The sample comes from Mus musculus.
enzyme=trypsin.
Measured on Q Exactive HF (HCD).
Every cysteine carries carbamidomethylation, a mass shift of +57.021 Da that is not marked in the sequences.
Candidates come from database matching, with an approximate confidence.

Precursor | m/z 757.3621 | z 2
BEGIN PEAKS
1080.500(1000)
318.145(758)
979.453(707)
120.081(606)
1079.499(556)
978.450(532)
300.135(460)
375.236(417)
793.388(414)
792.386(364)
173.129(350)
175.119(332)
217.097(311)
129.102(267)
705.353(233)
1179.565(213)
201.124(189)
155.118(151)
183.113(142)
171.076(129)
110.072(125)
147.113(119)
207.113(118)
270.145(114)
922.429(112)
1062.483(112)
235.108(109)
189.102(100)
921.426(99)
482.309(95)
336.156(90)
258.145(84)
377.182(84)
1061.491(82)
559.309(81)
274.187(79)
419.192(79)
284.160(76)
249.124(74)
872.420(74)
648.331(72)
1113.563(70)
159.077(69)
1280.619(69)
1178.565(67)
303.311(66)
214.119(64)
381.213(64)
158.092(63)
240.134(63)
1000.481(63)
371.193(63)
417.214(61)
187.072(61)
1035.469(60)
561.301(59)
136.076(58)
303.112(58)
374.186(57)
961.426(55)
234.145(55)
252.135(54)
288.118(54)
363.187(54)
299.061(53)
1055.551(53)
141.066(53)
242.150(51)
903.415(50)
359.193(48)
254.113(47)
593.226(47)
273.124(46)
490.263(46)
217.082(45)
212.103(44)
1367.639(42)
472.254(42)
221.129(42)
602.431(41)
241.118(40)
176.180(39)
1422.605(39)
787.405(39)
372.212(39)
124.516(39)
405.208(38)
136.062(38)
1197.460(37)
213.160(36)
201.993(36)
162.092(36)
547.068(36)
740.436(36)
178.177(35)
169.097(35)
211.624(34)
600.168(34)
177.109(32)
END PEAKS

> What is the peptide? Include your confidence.
FSTVTGESGSADTVR (confidence 0.99)

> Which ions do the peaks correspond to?
175.119 = y(1), 274.187 = y(2), 375.236 = y(3), 490.263 = y(4), 561.301 = y(5), 648.331 = y(6), 705.353 = y(7), 792.386 = y(8), 921.426 = y(9), 978.450 = y(10), 1079.499 = y(11), 1178.565 = y(12), 235.108 = b(2), 336.156 = b(3), 158.092 = y(1)-NH3, 472.254 = y(4)-H2O, 903.415 = y(9)-H2O, 961.426 = y(10)-NH3, 1061.491 = y(11)-H2O, 217.097 = b(2)-H2O, 318.145 = b(3)-H2O, 417.214 = b(4)-H2O, 207.113 = a(2), 141.066 = int TG-H2O, 159.077 = int TG, 173.129 = int TV-CO, 183.113 = int TV-H2O, 187.072 = int GE, 201.124 = int TV, 217.082 = int ES, 240.134 = int VTG-H2O, 258.145 = int VTG, 288.118 = int TGE, 359.193 = int TVTG, 120.081 = imm F, 922.429 = y(9) M+1

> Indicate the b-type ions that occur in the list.
b2 and b3.